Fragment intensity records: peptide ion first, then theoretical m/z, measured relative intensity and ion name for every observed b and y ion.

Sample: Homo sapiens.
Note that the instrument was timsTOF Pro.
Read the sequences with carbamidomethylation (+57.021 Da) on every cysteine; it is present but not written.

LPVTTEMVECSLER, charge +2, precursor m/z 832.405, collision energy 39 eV
211.144 99 b2
310.213 50 b3
411.260 66 b4
504.278 63 y4
512.308 67 b5
641.350 100 b6
664.308 50 y5
772.391 75 b7
793.351 50 y6
892.419 75 y7
1023.460 45 y8
1152.502 78 y9
1253.550 60 y10
1354.598 62 y11
1453.666 43 y12

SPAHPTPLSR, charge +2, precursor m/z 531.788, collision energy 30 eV
256.129 55 b3
262.151 55 y2
375.235 32 y3
393.188 25 b4
472.288 51 y4
573.336 49 y5
591.289 27 b6
670.388 100 y6
807.447 31 y7
878.484 11 y8

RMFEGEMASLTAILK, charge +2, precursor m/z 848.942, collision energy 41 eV
260.197 61 y2
373.281 93 y3
444.318 100 y4
545.366 83 y5
564.260 71 b4
750.324 92 b6
881.364 66 b7
952.402 23 b8
1039.434 93 b9
1152.518 56 b10
1324.602 67 b12
1437.687 66 b13
1550.771 53 b14

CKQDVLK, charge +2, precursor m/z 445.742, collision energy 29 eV
260.197 65 y2
289.133 83 b2
359.265 65 y3
417.191 17 b3
474.292 22 y4
532.218 100 b4
602.351 44 y5
631.287 92 b5
744.371 55 b6

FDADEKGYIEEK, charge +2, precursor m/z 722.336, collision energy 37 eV
263.103 83 b2
276.155 91 y2
405.198 83 y3
449.167 63 b4
518.282 45 y4
578.209 24 b5
681.345 100 y5
738.367 74 y6
763.326 17 b7
866.462 42 y7
995.504 37 y8
1039.473 64 b9
1168.516 29 b10

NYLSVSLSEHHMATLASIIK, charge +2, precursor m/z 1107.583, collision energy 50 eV
391.198 8 b3
460.313 65 y4
478.230 50 b4
531.350 54 y5
644.434 100 y6
745.482 85 y7
777.414 90 b7
816.519 90 y8
1084.618 47 y10
1130.548 71 b10
1221.677 33 y11
1550.836 21 y14

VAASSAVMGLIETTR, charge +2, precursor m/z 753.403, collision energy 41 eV
329.182 50 b4
416.214 60 b5
487.251 62 b6
506.257 71 y4
586.320 31 b7
619.341 62 y5
717.360 28 b8
732.425 77 y6
789.446 100 y7
920.487 35 y8
1019.555 34 y9
1090.593 40 y10
1177.625 32 y11
1264.657 19 y12
1335.694 32 y13